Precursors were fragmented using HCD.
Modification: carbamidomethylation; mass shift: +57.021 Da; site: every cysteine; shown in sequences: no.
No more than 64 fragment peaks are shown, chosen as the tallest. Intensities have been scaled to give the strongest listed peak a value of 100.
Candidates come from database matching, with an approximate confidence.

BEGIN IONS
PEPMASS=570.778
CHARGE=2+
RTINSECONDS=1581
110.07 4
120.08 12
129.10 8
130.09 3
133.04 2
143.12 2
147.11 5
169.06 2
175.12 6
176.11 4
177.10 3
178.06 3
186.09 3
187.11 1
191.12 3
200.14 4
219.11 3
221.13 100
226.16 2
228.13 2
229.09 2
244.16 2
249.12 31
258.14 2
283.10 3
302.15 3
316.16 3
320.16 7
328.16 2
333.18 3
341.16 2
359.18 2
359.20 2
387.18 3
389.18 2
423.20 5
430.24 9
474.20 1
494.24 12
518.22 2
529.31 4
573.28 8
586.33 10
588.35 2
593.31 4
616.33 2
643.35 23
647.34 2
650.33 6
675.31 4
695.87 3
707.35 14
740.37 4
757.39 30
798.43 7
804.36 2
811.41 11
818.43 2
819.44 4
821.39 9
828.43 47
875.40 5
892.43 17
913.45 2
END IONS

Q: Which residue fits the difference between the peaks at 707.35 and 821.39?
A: A gap of 114.04 fits asparagine (N), residue mass 114.04.

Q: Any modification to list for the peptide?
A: Affirmative: oxidation on M10.

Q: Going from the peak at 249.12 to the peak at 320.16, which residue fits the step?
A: A difference of 71.04 is observed; it matches alanine (A), residue mass 71.04.

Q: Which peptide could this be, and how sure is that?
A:
* TFANGGVATM(+15.99)R, probability 0.99

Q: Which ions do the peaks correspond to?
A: imm(F) (120.08); y(1) (175.12); internal AN (186.09); internal FA-CO (191.12); internal FA (219.11); a(2) (221.13); internal GVA (228.13); internal NGG (229.09); b(2) (249.12); b(3)-H2O (302.15); b(3) (320.16); internal NGGV (328.16); y(3)-CH4SO (359.20); y(3) (423.20); y(4)-CH4SO (430.24); b(5)-NH3 (474.20); y(4) (494.24); y(5)-CH4SO (529.31); y(6)-CH4SO (586.33); y(5) (593.31); y(7)-CH4SO (643.35); y(6) (650.33); y(7) (707.35); y(8)-CH4SO (757.39); y(8)-NH3 (804.36); y(8) (821.39); y(9)-CH4SO (828.43); y(9)-NH3 (875.40); y(9) (892.43)

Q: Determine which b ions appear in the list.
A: b2 and b3.

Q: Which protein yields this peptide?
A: Phosphopentomutase (PGM2, Q96G03), residues 548 to 558.

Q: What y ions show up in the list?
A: y1, y3, y4, y5, y6, y7, y8 and y9.

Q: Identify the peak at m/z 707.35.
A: You are looking at y(7) at m/z 707.35, which corresponds to the last 7 residues (GGVATMR), charge 1+.